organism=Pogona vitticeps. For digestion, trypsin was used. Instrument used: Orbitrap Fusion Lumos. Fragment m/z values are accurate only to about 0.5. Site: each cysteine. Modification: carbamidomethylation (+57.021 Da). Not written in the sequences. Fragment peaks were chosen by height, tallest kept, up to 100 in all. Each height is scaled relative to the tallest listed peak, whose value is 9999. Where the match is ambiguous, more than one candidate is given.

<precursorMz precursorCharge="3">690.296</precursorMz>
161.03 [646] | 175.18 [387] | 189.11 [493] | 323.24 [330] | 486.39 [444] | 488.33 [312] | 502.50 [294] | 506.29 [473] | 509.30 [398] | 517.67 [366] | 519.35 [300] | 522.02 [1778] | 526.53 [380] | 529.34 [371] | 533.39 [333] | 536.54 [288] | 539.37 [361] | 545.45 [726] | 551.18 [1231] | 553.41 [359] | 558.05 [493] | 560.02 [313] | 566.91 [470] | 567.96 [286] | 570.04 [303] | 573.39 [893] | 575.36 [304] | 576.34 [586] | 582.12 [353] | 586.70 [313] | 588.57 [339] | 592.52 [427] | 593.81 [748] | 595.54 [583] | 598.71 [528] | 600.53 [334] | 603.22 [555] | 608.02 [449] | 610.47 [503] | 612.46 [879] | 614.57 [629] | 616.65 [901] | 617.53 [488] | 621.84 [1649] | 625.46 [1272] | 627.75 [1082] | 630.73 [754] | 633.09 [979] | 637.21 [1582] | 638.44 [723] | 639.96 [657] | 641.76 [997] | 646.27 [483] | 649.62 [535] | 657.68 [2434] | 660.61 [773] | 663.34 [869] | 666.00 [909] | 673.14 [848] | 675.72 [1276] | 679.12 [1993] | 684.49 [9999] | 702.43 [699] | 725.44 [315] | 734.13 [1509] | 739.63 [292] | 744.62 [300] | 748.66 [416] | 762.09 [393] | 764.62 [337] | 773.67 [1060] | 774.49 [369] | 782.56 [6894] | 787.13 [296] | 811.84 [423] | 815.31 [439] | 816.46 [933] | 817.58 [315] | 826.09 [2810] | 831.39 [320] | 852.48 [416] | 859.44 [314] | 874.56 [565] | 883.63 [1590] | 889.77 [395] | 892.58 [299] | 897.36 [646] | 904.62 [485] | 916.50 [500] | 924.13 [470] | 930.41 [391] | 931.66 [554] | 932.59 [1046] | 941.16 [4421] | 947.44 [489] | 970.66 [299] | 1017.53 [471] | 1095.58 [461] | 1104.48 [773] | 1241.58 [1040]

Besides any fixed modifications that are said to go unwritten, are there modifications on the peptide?
Modifications to report: none.

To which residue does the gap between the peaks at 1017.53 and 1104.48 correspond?
Peak-to-peak difference 86.95; matches serine (S), residue mass 87.03.

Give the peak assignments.
y4 (486.39), y5 +S (573.39), y6 +E (702.43), y7 +N (816.46), y8 +N (930.41), y9 +S (1017.53), y9(2+) (509.30), y10 +S (1104.48), y11 +H (1241.58), y13(2+) +PK (734.13), y14(2+) +P (782.56), y14(3+) (522.02), y15(2+) +S (826.09), y15(3+) (551.18), y16(2+) +D (883.63), y17(2+) +D (941.16), b2 +GM (189.11), b5 +DDS (506.29), b6 +P (603.22), y11-H2O(2+) (612.46), y14-H2O(2+) (773.67), b12(2+) or y17(3+) (627.75), y7 13C (817.58)

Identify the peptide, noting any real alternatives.
GMDDSPPKHSSNNESHSSR [0.99]

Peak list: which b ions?
b2, b5 and b6.